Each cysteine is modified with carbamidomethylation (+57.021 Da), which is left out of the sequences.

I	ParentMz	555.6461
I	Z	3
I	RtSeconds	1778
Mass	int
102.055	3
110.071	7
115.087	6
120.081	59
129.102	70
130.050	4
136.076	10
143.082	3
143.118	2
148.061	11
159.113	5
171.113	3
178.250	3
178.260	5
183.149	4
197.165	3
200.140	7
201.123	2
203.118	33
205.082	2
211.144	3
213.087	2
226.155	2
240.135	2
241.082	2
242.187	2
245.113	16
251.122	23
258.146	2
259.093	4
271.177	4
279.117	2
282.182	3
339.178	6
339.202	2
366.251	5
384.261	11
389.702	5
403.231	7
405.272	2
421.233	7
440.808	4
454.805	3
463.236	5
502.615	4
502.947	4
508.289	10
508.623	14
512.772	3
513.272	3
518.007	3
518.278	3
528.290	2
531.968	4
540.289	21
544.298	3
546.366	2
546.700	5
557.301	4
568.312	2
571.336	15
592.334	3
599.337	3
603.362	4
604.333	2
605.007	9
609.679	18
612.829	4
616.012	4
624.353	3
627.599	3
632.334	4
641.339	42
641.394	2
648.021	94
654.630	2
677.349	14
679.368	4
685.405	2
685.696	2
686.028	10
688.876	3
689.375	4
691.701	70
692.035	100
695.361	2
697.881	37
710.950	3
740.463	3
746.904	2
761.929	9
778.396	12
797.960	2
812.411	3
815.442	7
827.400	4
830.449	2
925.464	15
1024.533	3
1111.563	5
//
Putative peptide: AAKLGLSVFTHHRVE, confident, 99%
Modifications: none; Molecular formula: C75H121N23O20; Monoisotopic mass: 1663.9158 Da; Mass error: +0.4 ppm; Cleavages seen: 13 of 14; Protein: Multiple myeloma tumor-associated protein 2 (MMTAG2, Q9BU76); Precursor neutral mass: 1663.916 Da; Order not fixed by the main ion series: R13-V14
Interpreted peaks:
102.06,immonium E
110.07,immonium H
115.09,a(2)
120.08,immonium F
130.05,y(1)-H2O
143.08,b(2)
148.06,y(1)
240.14,int(GLS-H2O)
258.15,int(GLS)
271.18,b(3)
339.18,y(5) 2+
366.25,b(4)-H2O
384.26,b(4)
389.70,y(6) 2+
403.23,y(3)
463.24,y(7) 2+
508.29,y(13) 3+
508.62,y(13) 3+ M+1
512.77,y(8) 2+
513.27,y(8) 2+ M+1
531.97,y(14) 3+
540.29,y(4)
612.83,y(10) 2+
632.33,y(11)-H2O 2+
641.34,y(11) 2+
641.39,b(7)
677.35,y(5)
688.88,y(12)-H2O 2+
689.38,y(12)-NH3 2+
697.88,y(12) 2+
740.46,b(8)
761.93,y(13) 2+
778.40,y(6)
925.46,y(7)
1024.53,y(8)
1111.56,y(9)

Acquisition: The sample analysed here came from Homo sapiens. Conditions of this sample: material: cell lysate affinity pull-down; extract: anti-HA pull-down. Proteolytic enzyme: Glu-C. Acquired on Orbitrap Fusion Lumos with HCD.